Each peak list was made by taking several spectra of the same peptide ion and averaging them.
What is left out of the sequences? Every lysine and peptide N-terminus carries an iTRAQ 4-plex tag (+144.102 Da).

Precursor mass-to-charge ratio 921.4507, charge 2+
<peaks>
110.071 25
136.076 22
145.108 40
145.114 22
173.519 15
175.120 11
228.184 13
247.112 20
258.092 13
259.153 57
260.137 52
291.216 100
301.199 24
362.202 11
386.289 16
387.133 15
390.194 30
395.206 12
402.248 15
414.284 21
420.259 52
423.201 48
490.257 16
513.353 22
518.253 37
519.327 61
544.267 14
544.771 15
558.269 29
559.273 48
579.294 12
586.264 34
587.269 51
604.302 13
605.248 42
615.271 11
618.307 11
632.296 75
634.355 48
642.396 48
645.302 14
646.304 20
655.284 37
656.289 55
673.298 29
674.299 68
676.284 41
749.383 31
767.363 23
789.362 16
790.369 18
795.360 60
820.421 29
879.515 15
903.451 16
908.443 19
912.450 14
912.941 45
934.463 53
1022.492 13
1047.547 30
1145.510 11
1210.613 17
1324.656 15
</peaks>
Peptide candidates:
* NMQNYLNADDVEK [high, 99%]
Mods: only the fixed ones; Chemical formula: C72[13C]6H124N20[15N]2O27S; Intensity explained: 49%; Bonds covered: 12 of 12
Peak assignments:
m/z 136.08: imm Y
m/z 145.11: whole tag
m/z 259.15: b1
m/z 291.22: y1
m/z 362.20: a2
m/z 390.19: b2
m/z 402.25: y2-H2O
m/z 420.26: y2
m/z 490.26: a3
m/z 518.25: b3
m/z 519.33: y3
m/z 604.30: a4
m/z 615.27: b4-NH3
m/z 632.30: b4
m/z 634.36: y4
m/z 749.38: y5
m/z 767.36: a5
m/z 795.36: b5
m/z 820.42: y6
m/z 908.44: b6
m/z 912.45: parent-H2O 2+
m/z 912.94: parent-NH3 2+
m/z 934.46: y7
m/z 1022.49: b7
m/z 1047.55: y8
m/z 1210.61: y9
m/z 1324.66: y10

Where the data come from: The sample was taken from Plasmodium falciparum. The data were collected using HCD fragmentation.